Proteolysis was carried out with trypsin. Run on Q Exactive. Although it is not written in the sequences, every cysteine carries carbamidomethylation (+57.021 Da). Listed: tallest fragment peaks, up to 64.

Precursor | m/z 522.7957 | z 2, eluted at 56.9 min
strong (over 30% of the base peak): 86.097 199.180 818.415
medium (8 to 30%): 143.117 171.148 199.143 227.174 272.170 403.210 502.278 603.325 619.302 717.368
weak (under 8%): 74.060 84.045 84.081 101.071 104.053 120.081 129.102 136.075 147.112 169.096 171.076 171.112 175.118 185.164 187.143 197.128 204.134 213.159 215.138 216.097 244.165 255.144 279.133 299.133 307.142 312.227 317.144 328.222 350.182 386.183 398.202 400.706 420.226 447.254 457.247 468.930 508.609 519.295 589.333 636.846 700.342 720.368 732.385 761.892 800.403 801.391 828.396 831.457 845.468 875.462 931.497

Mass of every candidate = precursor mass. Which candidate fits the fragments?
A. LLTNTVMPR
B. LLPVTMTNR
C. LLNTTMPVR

(A)
Matches among the b and y ions: 10 for A, 4 for B and 6 for C.

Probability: 99%
Peak labels: 175.118 -> y1, 272.170 -> y2, 403.210 -> y3, 502.278 -> y4, 603.325 -> y5, 717.368 -> y6, 818.415 -> y7, 931.497 -> y8, 227.174 -> b2, 328.222 -> b3, 255.144 -> y2-NH3, 386.183 -> y3-NH3, 700.342 -> y6-NH3, 350.182 -> y6-H2O++, 800.403 -> y7-H2O, 801.391 -> y7-NH3, 400.706 -> y7-H2O++, 457.247 -> y8-H2O++, 199.180 -> a2, 187.143 -> int(LT-CO), 197.128 -> int(LT-H2O), 215.138 -> int(LT), 216.097 -> int(TN), 299.133 -> int(TNT-H2O), 317.144 -> int(TNT), 74.060 -> immonium T, 86.097 -> immonium L/I, 104.053 -> immonium M
Likely interfering peptide: VVLIGDSGVGK (2+, m/z 522.31): 147.112 -> y1, 199.143 -> b2, 204.134 -> y2, 312.227 -> b3, 447.254 -> y5, 619.302 -> y7, 732.385 -> y8, 845.468 -> y9